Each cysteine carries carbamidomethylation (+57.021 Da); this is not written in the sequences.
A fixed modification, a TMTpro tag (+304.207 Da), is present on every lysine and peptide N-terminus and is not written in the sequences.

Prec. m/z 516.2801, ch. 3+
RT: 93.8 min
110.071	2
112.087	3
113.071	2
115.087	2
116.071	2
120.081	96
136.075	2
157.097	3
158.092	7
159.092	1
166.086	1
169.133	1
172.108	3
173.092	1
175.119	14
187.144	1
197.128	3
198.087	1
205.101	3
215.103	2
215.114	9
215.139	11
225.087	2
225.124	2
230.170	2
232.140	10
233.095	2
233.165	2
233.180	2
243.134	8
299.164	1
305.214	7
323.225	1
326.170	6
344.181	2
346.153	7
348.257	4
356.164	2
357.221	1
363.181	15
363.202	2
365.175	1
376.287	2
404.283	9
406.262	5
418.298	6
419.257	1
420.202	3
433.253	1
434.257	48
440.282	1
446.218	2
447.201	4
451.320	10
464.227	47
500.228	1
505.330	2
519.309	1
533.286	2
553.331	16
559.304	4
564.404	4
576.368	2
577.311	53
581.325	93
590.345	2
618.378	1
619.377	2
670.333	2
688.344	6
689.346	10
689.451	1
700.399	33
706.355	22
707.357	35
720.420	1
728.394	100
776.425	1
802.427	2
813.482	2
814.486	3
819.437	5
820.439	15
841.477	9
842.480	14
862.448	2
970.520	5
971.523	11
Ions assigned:
  175.12 y1 +R
  232.14 y2 +G
  363.18 y3 +M
  464.23 y4 +T
  577.31 y5 +L
  706.36 y6 +E
  819.44 y7 +L
  434.26 b1 +E
  581.33 b2 +F
  728.39 b3 +F
  841.48 b4 +L
  970.52 b5 +E
  158.09 y1-NH3
  215.11 y2-NH3
  346.15 y3-NH3
  446.22 y4-H2O
  447.20 y4-NH3
  559.30 y5-H2O
  688.34 y6-H2O
  406.26 a1
  553.33 a2
  700.40 a3
  813.48 a4
  187.14 internal LT-CO
  197.13 internal LT-H2O
  205.10 internal TM-CO
  215.14 internal LT
  225.12 internal LE-H2O
  233.10 internal TM
  243.13 internal LE
  326.17 internal ELT-H2O
  344.18 internal ELT
  112.09 immonium R-NH3
  120.08 immonium F
  305.21 cleaved tag
Interpretation: EFFLELTMGR
P(correct): 0.99
Other possibilities: none
Intensity explained: 78%
Bonds covered: 9 of 9
Neutral mass: 1545.818 Da

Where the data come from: The material is from Rattus norvegicus. Experimental condition: material: hippocampus; time: aged (70 weeks old at start); tmt mix: ethanol gavage and water gavage rats; fraction: 11. The peptides come from proteins digested with trypsin. Data were collected on Q Exactive HF.